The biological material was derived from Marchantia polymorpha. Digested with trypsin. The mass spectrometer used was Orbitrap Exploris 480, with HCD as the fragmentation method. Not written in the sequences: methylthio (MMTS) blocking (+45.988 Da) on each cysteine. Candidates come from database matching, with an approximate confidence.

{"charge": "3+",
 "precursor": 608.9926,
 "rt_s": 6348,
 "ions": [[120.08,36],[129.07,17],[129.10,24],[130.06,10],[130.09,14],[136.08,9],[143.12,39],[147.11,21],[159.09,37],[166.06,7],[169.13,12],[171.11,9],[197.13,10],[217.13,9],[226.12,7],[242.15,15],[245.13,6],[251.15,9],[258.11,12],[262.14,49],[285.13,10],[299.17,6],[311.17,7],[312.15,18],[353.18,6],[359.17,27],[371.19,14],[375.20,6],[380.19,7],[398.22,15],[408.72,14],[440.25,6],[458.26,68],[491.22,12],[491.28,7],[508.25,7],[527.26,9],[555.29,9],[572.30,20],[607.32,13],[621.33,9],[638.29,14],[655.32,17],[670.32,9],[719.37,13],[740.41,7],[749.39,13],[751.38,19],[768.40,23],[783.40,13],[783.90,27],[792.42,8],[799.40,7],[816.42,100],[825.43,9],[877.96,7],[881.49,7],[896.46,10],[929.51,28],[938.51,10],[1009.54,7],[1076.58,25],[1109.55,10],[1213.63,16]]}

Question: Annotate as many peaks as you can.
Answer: 120.08 = imm(F); 129.07 = b2; 129.10 = y1-18; 130.09 = y1-17; 143.12 = internal GI-28; 147.11 = y1; 169.13 = internal PV-28; 171.11 = internal GI; 197.13 = internal PV; 217.13 = internal PF-28; 242.15 = b3; 245.13 = internal PF; 251.15 = internal IH; 258.11 = internal QE; 262.14 = y2; 285.13 = internal HF; 299.17 = internal GIQ; 311.17 = internal NPV; 312.15 = internal PVD; 353.18 = b4-17; 359.17 = internal PFN; 371.19 = internal IQE; 375.20 = b7^2+; 380.19 = internal EIH; 398.22 = internal IHF; 408.72 = y7^2+; 440.25 = y4-18; 458.26 = y4; 508.25 = internal QEIH; 527.26 = internal EIHF; 572.30 = y5; 607.32 = y10^2+; 670.32 = internal PFNPVD; 719.37 = y6; 749.39 = b7; 783.40 = y13-18^2+; 783.90 = y13-17^2+; 792.42 = y13^2+; 799.40 = y7-17; 816.42 = y7; 896.46 = b8; 929.51 = y8; 1009.54 = b9; 1076.58 = y9; 1213.63 = y10

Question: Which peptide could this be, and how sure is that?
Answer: AGIQEIHFLPFNPVDK
Probability correct: 99%
Also possible: none

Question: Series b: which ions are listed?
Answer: b2, b3, b7, b8 and b9.

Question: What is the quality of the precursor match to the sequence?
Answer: The calculated m/z equals 608.9929; accordingly, the error equals -0.6 ppm.

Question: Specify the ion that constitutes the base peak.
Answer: It is y7 at m/z 816.42: the last 7 residues (PFNPVDK), charge 1+.